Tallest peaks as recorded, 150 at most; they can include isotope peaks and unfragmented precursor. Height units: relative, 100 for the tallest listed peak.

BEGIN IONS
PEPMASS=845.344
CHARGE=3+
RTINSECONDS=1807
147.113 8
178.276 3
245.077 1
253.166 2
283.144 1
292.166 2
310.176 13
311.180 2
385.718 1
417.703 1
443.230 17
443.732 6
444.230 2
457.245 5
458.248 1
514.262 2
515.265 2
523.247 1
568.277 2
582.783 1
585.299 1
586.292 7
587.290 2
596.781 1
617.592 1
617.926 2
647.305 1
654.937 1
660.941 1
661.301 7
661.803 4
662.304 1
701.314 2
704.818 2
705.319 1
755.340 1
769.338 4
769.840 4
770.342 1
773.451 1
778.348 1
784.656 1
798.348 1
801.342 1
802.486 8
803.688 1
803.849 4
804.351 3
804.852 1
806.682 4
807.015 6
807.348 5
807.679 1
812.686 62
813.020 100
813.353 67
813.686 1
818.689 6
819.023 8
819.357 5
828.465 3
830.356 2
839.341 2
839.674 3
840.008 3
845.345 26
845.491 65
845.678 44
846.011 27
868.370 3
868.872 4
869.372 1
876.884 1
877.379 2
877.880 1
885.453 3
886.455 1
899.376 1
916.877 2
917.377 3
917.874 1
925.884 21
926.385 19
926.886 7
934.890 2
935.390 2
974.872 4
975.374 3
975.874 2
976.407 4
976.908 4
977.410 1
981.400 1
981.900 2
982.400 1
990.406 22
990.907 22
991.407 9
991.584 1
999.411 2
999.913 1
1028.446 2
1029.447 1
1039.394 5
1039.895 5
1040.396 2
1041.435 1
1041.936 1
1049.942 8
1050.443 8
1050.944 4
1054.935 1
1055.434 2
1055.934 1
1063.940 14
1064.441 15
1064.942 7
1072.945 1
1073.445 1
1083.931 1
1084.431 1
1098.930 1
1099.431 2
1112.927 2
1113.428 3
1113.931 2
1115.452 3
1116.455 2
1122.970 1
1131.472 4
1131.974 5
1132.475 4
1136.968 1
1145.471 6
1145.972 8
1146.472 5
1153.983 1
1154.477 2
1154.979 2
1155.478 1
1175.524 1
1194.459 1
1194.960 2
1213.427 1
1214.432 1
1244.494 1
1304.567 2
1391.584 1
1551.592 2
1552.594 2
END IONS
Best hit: LRTNREDC[Carbamidomethyl]FESES[Phospho]EDEFYK, 98%
Mods: carbamidomethylation on C8 and phosphorylation on S13; Chemical formula: C103H153N28O43PS; Bonds covered: 13 of 18; Precursor neutral mass: 2533.010 Da; Order not shown by the fragments: L1-E6
Peak identities:
- 147.113: y1
- 310.176: y2
- 457.245: y3
- 586.292: y4
- 701.314: y5
- 830.356: y6
- 1213.427: y9
- 385.718: b6^2
- 885.453: b7
- 443.230: b7^2
- 523.247: b8^2
- 596.781: b9^2
- 661.301: b10^2
- 704.818: b11^2
- 769.338: b12^2
- 974.872: b15^2
- 1039.394: b16^2
- 1112.927: b17^2
- 1194.459: b18^2
- 292.166: y2-H2O
- 568.277: y4-H2O
- 899.376: y7-H3PO4
- 1115.452: y9-H3PO4
- 1244.494: y10-H3PO4
- 1551.592: y12-H3PO4
- 1083.931: y17-H3PO4^2
- 253.166: b2-NH3
- 1175.524: b9-NH3
- 1304.567: b10-NH3
- 803.849: b13-H3PO4^2
- 868.370: b14-H3PO4^2
- 925.884: b15-H3PO4^2
- 990.406: b16-H3PO4^2
- 1063.940: b17-H3PO4^2
- 1145.471: b18-H3PO4^2
- 812.686: p-H3PO4^3
- 839.341: p-H2O^3
- 839.674: p-NH3^3
- 845.345: p^3
- 245.077: internal-ED
- 311.180: y2 iso1
- 443.732: b7^2 iso1
- 444.230: b7^2 iso2
- 458.248: y3 iso1
- 587.290: y4 iso1
- 661.803: b10^2 iso1
- 662.304: b10^2 iso2
- 705.319: b11^2 iso1
- 769.840: b12^2 iso1
- 770.342: b12^2 iso2
- 804.351: b13-H3PO4^2 iso1
- 804.852: b13-H3PO4^2 iso2
- 813.020: p-H3PO4^3 iso1
- 813.353: p-H3PO4^3 iso2
- 813.686: p-H3PO4^3 iso3
- 840.008: p-NH3^3 iso1
- 845.678: p^3 iso1
- 846.011: p^3 iso2
- 868.872: b14-H3PO4^2 iso1
- 869.372: b14-H3PO4^2 iso2
- 886.455: b7 iso1
- 926.385: b15-H3PO4^2 iso1
- 926.886: b15-H3PO4^2 iso2
- 975.374: b15^2 iso1
- 975.874: b15^2 iso2
- 990.907: b16-H3PO4^2 iso1
- 991.407: b16-H3PO4^2 iso2
- 1039.895: b16^2 iso1
- 1040.396: b16^2 iso2
- 1064.441: b17-H3PO4^2 iso1
- 1064.942: b17-H3PO4^2 iso2
- 1084.431: y17-H3PO4^2 iso1
- 1113.428: b17^2 iso1
- 1113.931: b17^2 iso2
- 1116.455: y9-H3PO4 iso1
- 1145.972: b18-H3PO4^2 iso1
- 1146.472: b18-H3PO4^2 iso2
- 1194.960: b18^2 iso1
- 1214.432: y9 iso1
- 1552.594: y12-H3PO4 iso1

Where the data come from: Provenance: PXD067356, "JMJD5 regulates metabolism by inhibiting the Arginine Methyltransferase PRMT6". Species in the dataset: Homo sapiens and Mus musculus. Conditions of this sample: genotype: JMJD5 catalytically dead mutant. Proteolytic enzyme: trypsin. Fragmentation: HCD; instrument: Orbitrap Fusion Lumos.